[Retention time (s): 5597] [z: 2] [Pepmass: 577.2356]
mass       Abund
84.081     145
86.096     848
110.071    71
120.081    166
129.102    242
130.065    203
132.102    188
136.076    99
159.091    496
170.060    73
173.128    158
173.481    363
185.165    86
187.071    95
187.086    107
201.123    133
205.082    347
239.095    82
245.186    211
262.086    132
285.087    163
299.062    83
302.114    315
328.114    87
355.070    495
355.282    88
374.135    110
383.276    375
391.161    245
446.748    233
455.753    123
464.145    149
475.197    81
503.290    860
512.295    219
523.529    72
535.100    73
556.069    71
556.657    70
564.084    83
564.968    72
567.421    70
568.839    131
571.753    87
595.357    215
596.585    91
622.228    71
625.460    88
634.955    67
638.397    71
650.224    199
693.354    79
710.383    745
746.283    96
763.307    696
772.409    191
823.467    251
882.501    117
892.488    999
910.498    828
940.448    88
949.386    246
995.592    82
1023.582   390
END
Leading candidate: NM[Oxidation]SDWIWDA
Estimated confidence: 99%
Other contenders: none found
Modified residues: oxidation on M2; Calculated mass: 1152.4546 Da; Mass error: +1.8 ppm; Intensity explained: 25%; Bonds covered: 5 of 8; Protein match: tRNA (34-2'-O)-methyltransferase regulator WDR6 (WDR6, Q9NNW5); Species: Homo sapiens; Neutral mass: 1152.457 Da; Order not shown by the fragments: N1-M2, S3-D4, D8-A9
What each peak is: imm(L/I) at 86.096, imm(W) at 159.091, y2-H2O+ at 187.071, y2+ at 205.082, b2+ at 262.086, y3+ at 391.161, b4+ at 464.145, a5+ at 622.228, b5+ at 650.224, b6-NH3+ at 746.283, b6+ at 763.307, b7+ at 949.386
Probably mixed in: RLIPDDLSLL (2+), giving y1+ at 132.102, y2+ at 245.186, b3+ at 383.276, b5+ at 595.357, b6+ at 710.383, y7+ at 772.409, b7+ at 823.467, b8+ at 910.498, b9+ at 1023.582

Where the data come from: Organism: Homo sapiens. Conditions of this sample: run type: fraction series; strain: SK-N-MC expressing HLA-A*02:01; material: cells; health: Ewing sarcoma; treatment: interferon gamma; dose: 100 IU/mL; time: 24 h; extract: HLA class I peptides (bb7.2 immunoprecipitation); fraction: 4. The samples were not digested with a protease. Spectra from Orbitrap Fusion, fragmentation method HCD.